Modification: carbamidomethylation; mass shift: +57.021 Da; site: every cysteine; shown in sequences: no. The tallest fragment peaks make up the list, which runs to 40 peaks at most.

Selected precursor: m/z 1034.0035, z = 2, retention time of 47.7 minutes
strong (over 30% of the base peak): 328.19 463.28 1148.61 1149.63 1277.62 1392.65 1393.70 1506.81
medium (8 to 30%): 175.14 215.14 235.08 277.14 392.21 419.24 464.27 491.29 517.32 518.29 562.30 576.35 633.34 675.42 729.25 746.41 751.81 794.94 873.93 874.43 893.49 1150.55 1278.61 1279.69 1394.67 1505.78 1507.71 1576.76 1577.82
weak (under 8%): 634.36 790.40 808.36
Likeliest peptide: VDLYALDEPSAFLDVEDR
Estimated probability: 0.99
Close rivals: none close
Chemical formula: C92H139N21O33
Theoretical neutral mass: 2065.9844 Da
Intensity explained: 71%
Backbone bonds with an ion: 13 of 17
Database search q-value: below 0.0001
Species: Nitrosopumilus maritimus
Residues the ladder does not order: V1-D2, P9-A11, E16-D17
Ions assigned: y1 at 175.14 | b2 at 215.14 | b3 at 328.19 | y3 at 419.24 | a4 at 463.28 | b4 at 491.29 | y9-H2O(2+) at 517.32 | y4 at 518.29 | b5 at 562.30 | y5 at 633.34 | b6 at 675.42 | y6 at 746.41 | b7 at 790.40 | y7 at 893.49 | y10 at 1148.61 | y10 M+1 at 1149.63 | y11 at 1277.62 | y11 M+1 at 1278.61 | y12 at 1392.65 | y12 M+1 at 1393.70 | y13 at 1505.78 | y14 at 1576.76

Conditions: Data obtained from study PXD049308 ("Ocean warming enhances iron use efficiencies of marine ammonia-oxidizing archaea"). The sample originates from Nitrosopumilus maritimus SCM1. Sample conditions: strain: SCM1; material: whole cells; medium: trace metal clean medium with 1 mM ammonia. Proteins were cut into peptides with trypsin. MS instrument: Orbitrap Fusion. Fragment tolerance: 0.5 m/z.